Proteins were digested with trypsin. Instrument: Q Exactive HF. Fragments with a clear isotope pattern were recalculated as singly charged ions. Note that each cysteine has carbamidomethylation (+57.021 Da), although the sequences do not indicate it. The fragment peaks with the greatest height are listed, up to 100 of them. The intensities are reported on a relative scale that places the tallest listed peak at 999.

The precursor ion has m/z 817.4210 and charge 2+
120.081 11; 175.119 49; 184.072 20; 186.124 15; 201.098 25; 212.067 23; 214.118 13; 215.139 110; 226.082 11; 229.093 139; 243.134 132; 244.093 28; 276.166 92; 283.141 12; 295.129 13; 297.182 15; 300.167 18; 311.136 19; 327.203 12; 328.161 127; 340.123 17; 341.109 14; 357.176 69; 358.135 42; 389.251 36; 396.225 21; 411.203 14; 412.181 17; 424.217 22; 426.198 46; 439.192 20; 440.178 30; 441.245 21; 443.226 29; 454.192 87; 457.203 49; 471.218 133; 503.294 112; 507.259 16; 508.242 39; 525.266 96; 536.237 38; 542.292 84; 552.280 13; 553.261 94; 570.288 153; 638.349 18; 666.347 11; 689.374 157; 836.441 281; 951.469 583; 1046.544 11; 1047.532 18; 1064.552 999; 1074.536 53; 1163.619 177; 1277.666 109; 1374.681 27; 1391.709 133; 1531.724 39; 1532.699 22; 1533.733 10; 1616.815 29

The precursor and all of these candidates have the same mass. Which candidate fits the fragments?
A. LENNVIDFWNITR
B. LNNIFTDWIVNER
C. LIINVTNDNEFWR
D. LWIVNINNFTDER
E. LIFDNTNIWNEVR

Selected: A, LENNVIDFWNITR. Matched b and y ions: 15 for A, 1 for B, 1 for C, 2 for D and 1 for E.

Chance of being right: 99%
Fragment ions: 1064.552 y8, 951.469 y7, 836.441 y6, 1163.619 y9, 689.374 y5, 570.288 b5, 229.093 internal NN, 471.218 b4, 1391.709 y11, 243.134 b2, 328.161 internal NNV, 503.294 y4, 215.139 a2, 1277.666 y10, 553.261 b5-NH3, 276.166 y2, 454.192 b4-NH3, 542.292 a5, 357.176 b3, 457.203 internal ENNV, 175.119 y1, 358.135 internal ENN, 389.251 y3, 443.226 a4, 244.093 internal EN, 1374.681 y11-NH3, 201.098 internal NN-CO, 441.245 internal NNVI, 1047.532 y8-NH3, 340.123 internal ENN-H2O, 186.124 internal NV-CO, 214.118 internal NV, 552.280 b5-H2O, 327.203 internal NVI, 120.081 immonium F, 1046.544 y8-H2O, 666.347 b6-NH3, 226.082 internal EN-H2O